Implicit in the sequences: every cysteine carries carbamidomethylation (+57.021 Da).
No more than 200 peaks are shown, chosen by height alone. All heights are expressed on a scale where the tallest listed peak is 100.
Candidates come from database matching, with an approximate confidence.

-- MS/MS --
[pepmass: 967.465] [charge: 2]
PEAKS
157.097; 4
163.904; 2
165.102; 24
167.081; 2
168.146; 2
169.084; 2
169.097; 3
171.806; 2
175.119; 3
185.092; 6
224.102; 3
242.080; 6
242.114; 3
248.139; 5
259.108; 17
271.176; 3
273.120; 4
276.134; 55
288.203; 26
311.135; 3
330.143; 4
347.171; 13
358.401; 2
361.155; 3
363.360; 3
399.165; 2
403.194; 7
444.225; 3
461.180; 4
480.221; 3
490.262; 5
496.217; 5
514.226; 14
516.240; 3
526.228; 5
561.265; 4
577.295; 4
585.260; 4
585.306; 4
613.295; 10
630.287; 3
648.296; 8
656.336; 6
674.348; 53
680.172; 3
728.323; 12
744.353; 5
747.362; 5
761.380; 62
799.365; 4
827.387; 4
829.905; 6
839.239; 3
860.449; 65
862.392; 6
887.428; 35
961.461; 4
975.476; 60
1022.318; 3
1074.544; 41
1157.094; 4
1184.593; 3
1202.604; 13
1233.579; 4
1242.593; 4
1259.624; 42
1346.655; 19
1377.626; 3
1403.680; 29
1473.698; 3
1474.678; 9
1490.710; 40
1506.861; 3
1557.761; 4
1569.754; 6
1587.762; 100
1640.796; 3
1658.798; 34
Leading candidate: FQAPSGSGQVDVSPSSDRL
Confidence in the match: 99%
Close rivals: none
Mods: none; Monoisotopic mass: 1932.9177 Da; Matched intensity: 77%; Bonds covered: 15 of 18; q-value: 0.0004; Protein's organism: Caenorhabditis elegans
Peak labels: 1587.762 is y16, 860.449 is y8, 761.380 is y7, 975.476 is y9, 276.134 is b2, 674.348 is y6, 1259.624 is y12, 1074.544 is y10, 1490.710 is y15, 1658.798 is y17, 1403.680 is y14, 288.203 is y2, 1346.655 is y13, 259.108 is b2-NH3, 514.226 is b5-NH3, 347.171 is b3, 1202.604 is y11, 1569.754 is y16-H2O, 829.905 is y17 2+, 185.092 is internal-PS, 656.336 is y6-H2O, 490.262 is y4, 248.139 is a2, 744.353 is y7-NH3, 157.097 is internal-PS-CO, 273.120 is internal-SGQ, 330.143 is b3-NH3, 577.295 is y5, 242.114 is internal-PSG, 169.097 is internal-AP, 1184.593 is y11-H2O, 1640.796 is y17-H2O, 271.176 is y2-NH3, 444.225 is b4, 224.102 is internal-PSG-H2O, 167.081 is internal-PS-H2O

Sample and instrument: Source species: Caenorhabditis elegans. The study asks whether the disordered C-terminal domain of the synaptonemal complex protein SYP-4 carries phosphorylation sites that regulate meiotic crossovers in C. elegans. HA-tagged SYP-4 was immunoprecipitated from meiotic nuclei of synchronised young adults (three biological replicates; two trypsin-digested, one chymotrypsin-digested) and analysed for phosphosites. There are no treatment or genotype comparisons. Sample details: strain: syp-4::ha(ie29); gfp::cosa-1(meIs8); genotype: HA-tagged SYP-4, GFP-tagged COSA-1; material: meiotic nuclei from germline; time: young adult (48 hours after L1); medium: peptone-enriched nematode growth medium with E. coli OP50; treatment: bait: anti-HA antibody (SYP-4::HA); extract: anti-HA immunoprecipitation, in-gel digestion. The proteins had been digested by chymotrypsin.